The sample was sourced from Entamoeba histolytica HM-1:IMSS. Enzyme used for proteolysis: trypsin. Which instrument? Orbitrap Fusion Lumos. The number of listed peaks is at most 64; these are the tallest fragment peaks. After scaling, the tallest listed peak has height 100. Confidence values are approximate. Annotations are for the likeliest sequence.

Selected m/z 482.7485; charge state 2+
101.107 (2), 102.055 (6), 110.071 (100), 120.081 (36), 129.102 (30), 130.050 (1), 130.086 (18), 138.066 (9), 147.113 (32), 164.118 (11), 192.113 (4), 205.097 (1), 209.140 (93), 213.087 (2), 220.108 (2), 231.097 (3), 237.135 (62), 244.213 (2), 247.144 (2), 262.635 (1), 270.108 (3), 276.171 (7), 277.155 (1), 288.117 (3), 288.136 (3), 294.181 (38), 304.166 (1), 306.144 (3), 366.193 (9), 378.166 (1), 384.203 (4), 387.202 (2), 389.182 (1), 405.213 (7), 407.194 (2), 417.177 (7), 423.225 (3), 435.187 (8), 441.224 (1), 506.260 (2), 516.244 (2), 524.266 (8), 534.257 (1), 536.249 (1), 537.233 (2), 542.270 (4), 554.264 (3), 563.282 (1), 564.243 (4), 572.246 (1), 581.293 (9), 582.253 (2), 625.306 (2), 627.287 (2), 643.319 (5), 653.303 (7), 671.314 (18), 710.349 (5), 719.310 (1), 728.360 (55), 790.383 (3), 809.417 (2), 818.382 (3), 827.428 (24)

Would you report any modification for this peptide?
Nope.

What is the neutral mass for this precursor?
(m/z − 1.00728) × 2 = 963.482 Da.

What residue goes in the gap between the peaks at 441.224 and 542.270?
Measured gap 101.046 versus residue mass 101.048: a match to threonine (T).

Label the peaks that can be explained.
147.113,y(1)
294.181,y(2)
423.225,y(3)
524.266,y(4)
581.293,y(5)
728.360,y(6)
827.428,y(7)
237.135,b(2)
384.203,b(3)
441.224,b(4)
542.270,b(5)
671.314,b(6)
818.382,b(7)
129.102,y(1)-H2O
130.086,y(1)-NH3
276.171,y(2)-H2O
277.155,y(2)-NH3
405.213,y(3)-H2O
506.260,y(4)-H2O
563.282,y(5)-H2O
710.349,y(6)-H2O
809.417,y(7)-H2O
366.193,b(3)-H2O
653.303,b(6)-H2O
209.140,a(2)
643.319,a(6)
790.383,a(7)
205.097,internal FG
213.087,internal TE-H2O
231.097,internal TE
247.144,internal VF
270.108,internal GTE-H2O
288.117,internal GTE
288.136,internal FGT-H2O
304.166,internal VFG
306.144,internal FGT
378.166,internal TEF
435.187,internal FGTE
101.107,immonium K
102.055,immonium E
110.071,immonium H
120.081,immonium F

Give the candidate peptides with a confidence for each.
HVFGTEFK
Assignment confidence: confident, 99%

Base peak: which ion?
The m/z 110.071 peak is immonium H, meaning the immonium ion of histidine.

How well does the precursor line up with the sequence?
m/z calculated: 482.7480. Resulting error: +1.1 ppm.